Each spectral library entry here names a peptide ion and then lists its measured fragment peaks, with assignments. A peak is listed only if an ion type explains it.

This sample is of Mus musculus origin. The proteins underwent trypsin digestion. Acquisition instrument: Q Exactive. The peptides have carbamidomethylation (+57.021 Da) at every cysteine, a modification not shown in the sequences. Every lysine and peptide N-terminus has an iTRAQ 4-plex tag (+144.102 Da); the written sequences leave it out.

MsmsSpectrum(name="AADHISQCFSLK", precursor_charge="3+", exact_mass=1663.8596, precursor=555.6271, peaks=[(110.071,36,"imm. H"),(120.081,43,"imm. F"),(133.043,12,"imm. C(cam)"),(145.108,32,"cleaved tag"),(216.098,10,"SQ internal"),(216.145,10,"b1"),(270.138,32,"b4(2+)"),(291.215,100,"y1"),(326.680,10,"b5(2+)"),(361.191,19,"b6-18(2+)"),(370.196,19,"b6(2+)"),(402.210,76,"b3"),(404.299,36,"y2"),(425.219,12,"b7-18(2+)"),(434.226,9,"b7(2+)"),(491.330,43,"y3"),(511.274,27,"a4"),(539.269,77,"b4"),(638.399,28,"y4"),(652.354,9,"b5"),(721.369,9,"b6-18"),(798.430,28,"y5"),(909.466,10,"y6-17"),(1013.520,20,"y7")])
Match confidence: secure, 99%

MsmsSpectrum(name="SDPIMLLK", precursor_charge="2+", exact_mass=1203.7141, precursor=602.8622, peaks=[(145.108,53,"cleaved tag"),(204.145,11,"a1"),(232.141,20,"b1"),(291.215,80,"y1"),(342.184,20,"PIM internal"),(347.168,100,"b2"),(404.299,56,"y2"),(444.222,8,"b3"),(455.269,13,"PIML internal"),(517.384,32,"y3"),(529.311,9,"a4"),(557.304,23,"b4"),(648.425,40,"y4"),(688.346,19,"b5"),(761.509,9,"y5"),(801.432,9,"b6"),(858.562,70,"y6"),(973.598,7,"y7")])
Match confidence: secure, 99%